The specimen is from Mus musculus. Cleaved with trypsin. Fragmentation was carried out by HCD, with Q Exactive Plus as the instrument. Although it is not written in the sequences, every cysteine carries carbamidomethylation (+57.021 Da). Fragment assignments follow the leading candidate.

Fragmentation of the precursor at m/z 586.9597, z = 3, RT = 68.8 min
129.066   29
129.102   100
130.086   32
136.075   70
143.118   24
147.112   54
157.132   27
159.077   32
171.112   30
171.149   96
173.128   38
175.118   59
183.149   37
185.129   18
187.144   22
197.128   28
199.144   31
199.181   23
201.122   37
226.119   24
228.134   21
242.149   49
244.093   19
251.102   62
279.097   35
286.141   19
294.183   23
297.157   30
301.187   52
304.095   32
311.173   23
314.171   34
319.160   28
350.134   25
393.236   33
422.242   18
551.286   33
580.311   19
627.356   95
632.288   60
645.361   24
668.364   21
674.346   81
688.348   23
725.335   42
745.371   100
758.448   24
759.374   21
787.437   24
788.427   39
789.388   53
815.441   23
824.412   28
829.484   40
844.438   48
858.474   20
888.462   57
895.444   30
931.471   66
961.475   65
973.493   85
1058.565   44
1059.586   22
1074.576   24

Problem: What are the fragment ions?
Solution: y1 (147.112) | y2 (294.183) | y3 (422.242) | y4 (551.286) | y5 (688.348) | y6 (789.388) | y7 (888.462) | y9 (1058.565) | y10²⁺ (580.311) | y14²⁺ (759.374) | b2 (129.066) | b3 (242.149) | y1-H2O (129.102) | y1-NH3 (130.086)

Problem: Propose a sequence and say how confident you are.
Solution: GALGGEDTGIVTHEQFK (0.99)
Probable second peptide in the scan: GALSVISEDGPK, 2+, precursor 586.81. Ions: y3 (301.187) | y6 (632.288) | y7 (745.371) | y9 (931.471)